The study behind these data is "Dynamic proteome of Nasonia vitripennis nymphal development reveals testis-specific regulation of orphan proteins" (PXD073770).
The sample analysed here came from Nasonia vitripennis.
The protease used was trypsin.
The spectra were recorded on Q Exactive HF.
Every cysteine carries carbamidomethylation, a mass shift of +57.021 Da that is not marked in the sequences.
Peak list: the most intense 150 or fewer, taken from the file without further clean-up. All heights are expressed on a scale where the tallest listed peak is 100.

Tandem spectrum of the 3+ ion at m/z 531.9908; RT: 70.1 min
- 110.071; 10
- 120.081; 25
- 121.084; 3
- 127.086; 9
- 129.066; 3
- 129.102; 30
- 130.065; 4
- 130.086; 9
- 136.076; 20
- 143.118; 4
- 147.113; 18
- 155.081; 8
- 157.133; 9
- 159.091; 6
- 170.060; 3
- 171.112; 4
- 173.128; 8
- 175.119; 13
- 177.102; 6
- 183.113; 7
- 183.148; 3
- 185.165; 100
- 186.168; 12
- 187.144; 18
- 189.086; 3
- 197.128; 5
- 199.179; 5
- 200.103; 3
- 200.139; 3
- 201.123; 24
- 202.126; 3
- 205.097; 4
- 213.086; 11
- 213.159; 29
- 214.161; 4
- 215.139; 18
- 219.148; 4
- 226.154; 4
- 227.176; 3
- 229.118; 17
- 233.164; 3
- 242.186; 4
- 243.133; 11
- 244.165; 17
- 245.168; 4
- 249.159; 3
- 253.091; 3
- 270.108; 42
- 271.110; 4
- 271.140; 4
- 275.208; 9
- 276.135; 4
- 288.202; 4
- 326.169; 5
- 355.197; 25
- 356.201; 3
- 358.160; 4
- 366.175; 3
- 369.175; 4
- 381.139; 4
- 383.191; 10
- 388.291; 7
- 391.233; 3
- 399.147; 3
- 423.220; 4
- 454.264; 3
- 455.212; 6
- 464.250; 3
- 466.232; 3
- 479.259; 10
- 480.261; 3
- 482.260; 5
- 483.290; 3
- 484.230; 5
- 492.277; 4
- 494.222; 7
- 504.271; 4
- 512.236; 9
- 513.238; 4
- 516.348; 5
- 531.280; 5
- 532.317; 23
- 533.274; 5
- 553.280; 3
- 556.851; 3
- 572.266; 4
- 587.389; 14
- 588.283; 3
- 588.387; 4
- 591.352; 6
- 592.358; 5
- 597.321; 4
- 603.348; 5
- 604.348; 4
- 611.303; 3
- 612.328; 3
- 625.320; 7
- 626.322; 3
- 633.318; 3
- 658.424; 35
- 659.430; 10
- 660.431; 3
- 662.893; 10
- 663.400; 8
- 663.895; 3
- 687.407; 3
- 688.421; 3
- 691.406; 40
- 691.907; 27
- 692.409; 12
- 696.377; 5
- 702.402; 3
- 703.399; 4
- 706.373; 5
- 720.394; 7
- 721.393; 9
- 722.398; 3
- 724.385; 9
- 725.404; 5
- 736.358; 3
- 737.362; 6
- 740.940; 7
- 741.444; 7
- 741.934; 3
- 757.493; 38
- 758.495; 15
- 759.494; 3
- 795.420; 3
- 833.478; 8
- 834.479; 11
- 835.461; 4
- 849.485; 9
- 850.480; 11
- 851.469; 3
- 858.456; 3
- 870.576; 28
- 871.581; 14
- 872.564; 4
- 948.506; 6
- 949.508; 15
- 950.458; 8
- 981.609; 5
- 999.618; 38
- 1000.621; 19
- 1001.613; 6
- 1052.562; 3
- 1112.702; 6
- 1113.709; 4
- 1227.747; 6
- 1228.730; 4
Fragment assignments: y1 = 147.113 | y2 = 275.208 | y3 = 388.291 | y4 = 516.348 | y5 = 587.389 | y6 = 658.424 | y7 = 757.493 | y8 = 870.576 | y9 = 999.618 | y10 = 1112.702 | y10++ = 556.851 | y12++ = 662.893 | y13++ = 691.406 | y14++ = 740.940 | b2 = 213.159 | b5 = 482.260 | b7 = 724.385 | y1-H2O = 129.102 | y1-NH3 = 130.086 | y9-H2O = 981.609 | b5-H2O = 464.250 | b7-H2O = 706.373 | a2 = 185.165 | a3 = 242.186 | a5 = 454.264 | internal GPD = 270.108 | internal AAQ = 271.140 | internal PDI = 326.169 | internal DIE = 358.160 | internal VGPD = 369.175 | internal GPDI = 383.191 | internal PDIE = 455.212 | a2 iso1 = 186.168 | b2 iso1 = 214.161 | internal GPD iso1 = 271.110 | y6 iso1 = 659.430 | y6 iso2 = 660.431 | y12++ iso1 = 663.400 | y13++ iso1 = 691.907 | y13++ iso2 = 692.409 | y14++ iso1 = 741.444 | y7 iso1 = 758.495 | y7 iso2 = 759.494 | y8 iso1 = 871.581 | y9 iso1 = 1000.621 | y10 iso1 = 1113.709
Putative IDs:
1) IVGPDIEIVAAQLKK: 99%
Modifications: none; Molecular formula: C73H128N18O21; Precursor mass error: +0.3 ppm; Explained intensity: 50%; Bond coverage: 13 of 14; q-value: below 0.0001; Neutral mass: 1592.951 Da; Order taken from the database: P4-D5